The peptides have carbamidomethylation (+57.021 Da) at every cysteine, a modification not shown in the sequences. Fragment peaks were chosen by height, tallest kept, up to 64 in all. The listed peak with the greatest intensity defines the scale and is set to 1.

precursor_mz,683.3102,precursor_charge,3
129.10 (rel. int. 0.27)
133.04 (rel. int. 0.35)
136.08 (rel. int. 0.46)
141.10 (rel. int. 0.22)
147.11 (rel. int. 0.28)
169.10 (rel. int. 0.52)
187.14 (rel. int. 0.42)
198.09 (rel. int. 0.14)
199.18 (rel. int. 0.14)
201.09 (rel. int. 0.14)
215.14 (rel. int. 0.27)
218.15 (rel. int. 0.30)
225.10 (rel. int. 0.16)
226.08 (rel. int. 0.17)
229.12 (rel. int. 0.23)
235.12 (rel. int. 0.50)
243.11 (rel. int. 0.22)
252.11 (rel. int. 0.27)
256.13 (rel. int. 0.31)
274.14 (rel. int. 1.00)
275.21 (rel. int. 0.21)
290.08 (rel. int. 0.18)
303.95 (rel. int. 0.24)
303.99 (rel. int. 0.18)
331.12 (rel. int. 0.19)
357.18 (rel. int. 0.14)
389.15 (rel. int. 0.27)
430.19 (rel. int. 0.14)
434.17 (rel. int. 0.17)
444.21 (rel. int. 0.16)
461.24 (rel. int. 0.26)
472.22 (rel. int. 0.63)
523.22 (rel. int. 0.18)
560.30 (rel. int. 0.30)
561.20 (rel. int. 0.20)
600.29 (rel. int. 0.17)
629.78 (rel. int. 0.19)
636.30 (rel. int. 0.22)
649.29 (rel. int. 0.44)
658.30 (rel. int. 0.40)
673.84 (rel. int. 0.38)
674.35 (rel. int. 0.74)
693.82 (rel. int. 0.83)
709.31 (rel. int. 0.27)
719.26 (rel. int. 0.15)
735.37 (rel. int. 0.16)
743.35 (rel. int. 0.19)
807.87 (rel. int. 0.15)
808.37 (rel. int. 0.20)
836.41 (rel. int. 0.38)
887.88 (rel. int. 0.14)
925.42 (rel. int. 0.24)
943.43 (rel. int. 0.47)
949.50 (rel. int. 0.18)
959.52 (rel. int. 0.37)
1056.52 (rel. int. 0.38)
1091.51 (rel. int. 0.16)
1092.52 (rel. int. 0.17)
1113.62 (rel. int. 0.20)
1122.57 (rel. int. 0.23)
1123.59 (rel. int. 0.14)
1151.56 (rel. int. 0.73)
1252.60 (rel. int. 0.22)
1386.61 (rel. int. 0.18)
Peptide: HPHDIIDDIN[+0.9840]SGAVECPAS
How sure: 95%
Lower-ranked matches: -
Mods: deamidation on N10
Chemical formula: C85H130N24O33S
Calculated mass: 2046.8953 Da
Precursor error: +6.6 ppm
Explained intensity: 40%
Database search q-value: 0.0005
From protein: Large ribosomal subunit protein uL11 (RPL12, P30050)
Protein positions: 147-165
Order taken from the database: H1-P2, H3-I5, N10-S11, P17-S19
Annotated peaks:
  274.14 y3
  434.17 y4
  235.12 b2
  600.29 b5
  357.18 b6 2+
  943.43 b8
  472.22 b8 2+
  1056.52 b9
  629.78 b11 2+
  658.30 b12 2+
  693.82 b13 2+
  743.35 b14 2+
  807.87 b15 2+
  887.88 b16 2+
  256.13 y3-H2O
  925.42 b8-H2O
  649.29 b12-H2O 2+
  331.12 internal-N[+0.9840]SGA
  389.15 internal-VEC
  133.04 immonium C(cam)
  808.37 b15 2+ 13C

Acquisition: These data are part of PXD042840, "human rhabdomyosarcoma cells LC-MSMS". Organism(s): Homo sapiens. Sample details: strain: RD cell line; EV-A71 strain H; material: cells; medium: DMEM with 2% FBS; treatment: EV-A71 infection + vehicle (PBS); dose: MOI 0.01; time: 24 h. enzyme=trypsin. Spectra were recorded on Q Exactive HF using HCD fragmentation.